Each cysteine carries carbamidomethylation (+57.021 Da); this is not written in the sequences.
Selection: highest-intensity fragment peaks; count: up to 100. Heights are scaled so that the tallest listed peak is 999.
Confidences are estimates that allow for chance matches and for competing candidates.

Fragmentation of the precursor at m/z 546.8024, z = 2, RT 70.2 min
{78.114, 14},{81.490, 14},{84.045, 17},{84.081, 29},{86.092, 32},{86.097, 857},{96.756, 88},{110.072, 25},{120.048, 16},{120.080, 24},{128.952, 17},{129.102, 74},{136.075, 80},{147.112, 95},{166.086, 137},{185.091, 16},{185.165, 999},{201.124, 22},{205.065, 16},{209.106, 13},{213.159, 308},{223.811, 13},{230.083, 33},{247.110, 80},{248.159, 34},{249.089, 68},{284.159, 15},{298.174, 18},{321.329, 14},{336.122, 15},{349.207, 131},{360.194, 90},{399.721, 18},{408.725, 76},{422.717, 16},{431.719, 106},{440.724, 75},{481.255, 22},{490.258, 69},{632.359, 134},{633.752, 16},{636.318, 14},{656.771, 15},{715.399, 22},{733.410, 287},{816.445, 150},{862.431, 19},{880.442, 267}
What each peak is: 147.112 is y(1), 248.159 is y(2), 349.207 is y(3), 632.359 is y(6), 733.410 is y(7), 880.442 is y(8), 440.724 is y(8)++, 490.258 is y(9)++, 213.159 is b(2), 360.194 is b(3), 129.102 is y(1)-H2O, 715.399 is y(7)-H2O, 816.445 is y(8)-CH4SO, 862.431 is y(8)-H2O, 408.725 is y(8)-CH4SO++, 431.719 is y(8)-H2O++, 481.255 is y(9)-H2O++, 185.165 is a(2), 185.091 is int. SP, 201.124 is int. VT, 247.110 is int. VM(ox), 249.089 is int. M(ox)T, 284.159 is int. SPV, 298.174 is int. PVT, 336.122 is int. M(ox)TS, 84.081 is immonium K-NH3, 86.097 is immonium L/I
What it could be:
* IVM(ox)TSPVTTK 0.99
Molecular formula: C47H85N11O16S; Calculated mass: 1091.5896 Da; Error: +0.5 ppm; Backbone bonds with an ion: 7 of 9; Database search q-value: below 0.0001; Order not shown by the fragments: S5-V7

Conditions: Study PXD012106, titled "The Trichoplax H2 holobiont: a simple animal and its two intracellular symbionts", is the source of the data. The origin of the sample is Trichoplax sp. H2. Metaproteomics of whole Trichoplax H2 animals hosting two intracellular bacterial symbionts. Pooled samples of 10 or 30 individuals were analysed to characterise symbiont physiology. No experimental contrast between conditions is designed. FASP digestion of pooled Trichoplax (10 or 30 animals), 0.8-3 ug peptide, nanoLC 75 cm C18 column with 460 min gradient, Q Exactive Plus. Conditions of this sample: material: whole animals. Digestion: trypsin. Tandem mass spectra were obtained by HCD.